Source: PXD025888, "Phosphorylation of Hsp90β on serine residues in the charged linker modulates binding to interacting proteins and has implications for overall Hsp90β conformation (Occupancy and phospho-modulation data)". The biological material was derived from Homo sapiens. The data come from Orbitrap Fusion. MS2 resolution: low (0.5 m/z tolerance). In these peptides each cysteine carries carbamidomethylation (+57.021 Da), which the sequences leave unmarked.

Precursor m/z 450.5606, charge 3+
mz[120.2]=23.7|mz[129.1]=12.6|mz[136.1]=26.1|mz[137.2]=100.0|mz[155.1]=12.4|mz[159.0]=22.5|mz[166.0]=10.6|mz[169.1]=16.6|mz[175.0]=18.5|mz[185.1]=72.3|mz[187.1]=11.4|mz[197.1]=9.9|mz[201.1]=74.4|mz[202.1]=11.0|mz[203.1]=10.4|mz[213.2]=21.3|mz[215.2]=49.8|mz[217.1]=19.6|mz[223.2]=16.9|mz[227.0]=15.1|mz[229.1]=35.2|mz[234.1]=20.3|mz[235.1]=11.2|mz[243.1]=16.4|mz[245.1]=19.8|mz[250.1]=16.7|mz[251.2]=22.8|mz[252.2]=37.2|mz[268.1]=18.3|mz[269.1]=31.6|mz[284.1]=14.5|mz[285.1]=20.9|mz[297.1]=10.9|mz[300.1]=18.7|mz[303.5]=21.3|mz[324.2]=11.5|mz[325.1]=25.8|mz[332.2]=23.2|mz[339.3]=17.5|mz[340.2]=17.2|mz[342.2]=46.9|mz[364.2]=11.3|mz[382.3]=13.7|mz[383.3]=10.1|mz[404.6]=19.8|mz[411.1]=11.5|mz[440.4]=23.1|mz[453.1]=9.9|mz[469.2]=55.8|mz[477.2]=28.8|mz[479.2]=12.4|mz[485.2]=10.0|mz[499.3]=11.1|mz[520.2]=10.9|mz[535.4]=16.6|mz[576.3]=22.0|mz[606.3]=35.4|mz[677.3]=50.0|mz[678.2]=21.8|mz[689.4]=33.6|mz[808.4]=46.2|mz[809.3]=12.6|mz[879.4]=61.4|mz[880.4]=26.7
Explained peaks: immonium F 120.2, y1 185.1, a2 215.2, b2 243.1, y2 332.2, y5++ 339.3, y6++ 404.6, y7++ 440.4, y3 469.2, y4 606.3, y5 677.3, y5 isotope 678.2, y6 808.4, y6 isotope 809.3, y7 879.4, y7 isotope 880.4
Best match: LEDIAMAHHFR(+10)
Est. probability: 99%
Alternatives: nothing close
Modifications: a heavy SILAC label on R11
Chemical formula: C53[13C]6H90N14[15N]4O16S
Calculated monoisotopic mass: 1348.6586 Da
Bond coverage: 8 of 10
Protein: Protein CBFA2T3 (CBFA2T3, O75081)
Residues: 344-354
Species: Homo sapiens
Precursor neutral mass: 1348.660 Da